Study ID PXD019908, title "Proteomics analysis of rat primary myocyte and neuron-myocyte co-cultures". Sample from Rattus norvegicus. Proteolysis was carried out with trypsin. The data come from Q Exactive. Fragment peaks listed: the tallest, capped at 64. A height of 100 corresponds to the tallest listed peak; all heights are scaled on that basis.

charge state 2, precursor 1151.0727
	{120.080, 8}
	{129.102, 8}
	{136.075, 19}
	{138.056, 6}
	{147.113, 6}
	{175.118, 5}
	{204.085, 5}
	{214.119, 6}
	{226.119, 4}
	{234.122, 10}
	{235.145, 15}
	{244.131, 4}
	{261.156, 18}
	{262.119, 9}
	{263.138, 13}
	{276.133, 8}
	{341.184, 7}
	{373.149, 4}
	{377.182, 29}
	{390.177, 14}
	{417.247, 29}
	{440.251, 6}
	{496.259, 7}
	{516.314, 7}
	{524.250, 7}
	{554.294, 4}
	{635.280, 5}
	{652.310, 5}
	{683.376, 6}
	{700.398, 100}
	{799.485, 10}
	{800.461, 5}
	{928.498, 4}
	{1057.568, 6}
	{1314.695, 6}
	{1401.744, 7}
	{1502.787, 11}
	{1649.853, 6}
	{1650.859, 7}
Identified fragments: 147.113: y_1, 261.156: y_2, 417.247: y_4, 516.314: y_5, 700.398: y_7, 928.498: y_9, 1057.568: y_10, 1314.695: y_13, 1401.744: y_14, 1502.787: y_15, 1649.853: y_16, 263.138: b_2, 377.182: b_3, 524.250: b_4, 652.310: b_5, 129.102: y_1-18, 244.131: y_2-17, 683.376: y_7-17, 635.280: b_5-17, 235.145: a_2, 496.259: a_4, 214.119: internal-VN, 262.119: internal-NF, 276.133: internal-FQ, 341.184: internal-PSVG, 390.177: internal-NFQ, 440.251: internal-PSVGV, 554.294: internal-PSVGVN, 120.080: immonium F, 136.075: immonium Y, 1650.859: y_16 isotope
Best hit: YVNFQFTSGSLEEVPSVGVNK
Confidence: very high, 99%
Mods: none
Molecular formula: C104H157N25O34
Precursor error: -0.7 ppm
Intensity explained: 89%
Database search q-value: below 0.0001
Protein's organism: Rattus norvegicus